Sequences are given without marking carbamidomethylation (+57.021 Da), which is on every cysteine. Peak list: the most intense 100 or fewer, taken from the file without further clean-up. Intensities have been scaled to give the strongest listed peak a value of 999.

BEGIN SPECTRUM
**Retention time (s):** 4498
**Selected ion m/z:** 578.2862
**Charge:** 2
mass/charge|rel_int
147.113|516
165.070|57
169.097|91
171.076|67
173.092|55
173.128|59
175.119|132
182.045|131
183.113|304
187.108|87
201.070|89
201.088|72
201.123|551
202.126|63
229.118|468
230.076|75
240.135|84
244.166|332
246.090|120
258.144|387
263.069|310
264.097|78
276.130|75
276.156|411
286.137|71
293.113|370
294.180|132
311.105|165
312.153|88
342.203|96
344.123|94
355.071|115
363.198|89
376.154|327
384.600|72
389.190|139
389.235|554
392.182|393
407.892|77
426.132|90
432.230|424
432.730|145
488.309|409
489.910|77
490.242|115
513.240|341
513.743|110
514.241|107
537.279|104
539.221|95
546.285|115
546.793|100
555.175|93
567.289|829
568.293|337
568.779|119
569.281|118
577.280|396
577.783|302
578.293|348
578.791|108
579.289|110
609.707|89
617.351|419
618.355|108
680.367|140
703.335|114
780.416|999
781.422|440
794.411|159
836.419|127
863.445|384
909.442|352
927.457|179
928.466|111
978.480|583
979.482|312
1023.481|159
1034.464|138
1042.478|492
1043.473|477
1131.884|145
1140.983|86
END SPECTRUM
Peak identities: y1 (147.113), a2 (201.123), a2 13C (202.126), b2 (229.118), y2-H2O (258.144), int. DM(ox) (263.069), y2 (276.156), int. YE (293.113), int. M(ox)Y (311.105), b3-CH4SO (312.153), int. EVI (342.203), b3 (376.154), y3 (389.235), int. YEV (392.182), int. DM(ox)Y (426.132), y4 (488.309), b4 (539.221), precursor-CH4SO²⁺ (546.285), int. DM(ox)YE (555.175), y5 (617.351), y5 13C (618.355), b6-CH4SO (703.335), y6 (780.416), y6 13C (781.422), y7-H2O (909.442), y7 (927.457), y7 13C (928.466), y8-CH4SO (978.480), y8-CH4SO 13C (979.482), y8 (1042.478), y8 13C (1043.473)
Likeliest peptide: LDM(ox)YEVIEK [99%]
Modified residues: oxidation on M3 | Calculated mass: 1154.5529 Da | Precursor mass error: +4.3 ppm | Share of listed intensity explained: 55% | Backbone bonds with an ion: 8 of 8 | Protein: DUF2796 domain-containing protein (B9G79_13115, A0A1Z3NAG2) | Protein's organism: Bdellovibrio bacteriovorus | Precursor neutral mass: 1154.558 Da

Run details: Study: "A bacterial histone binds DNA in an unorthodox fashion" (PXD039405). Conditions of this sample: organism: Bdellovibrio bacteriovorus; material: cells; extract: whole cell extract; method: Q Exactive, HCD, 120 min gradient. The peptides result from digestion with trypsin. These are HCD spectra.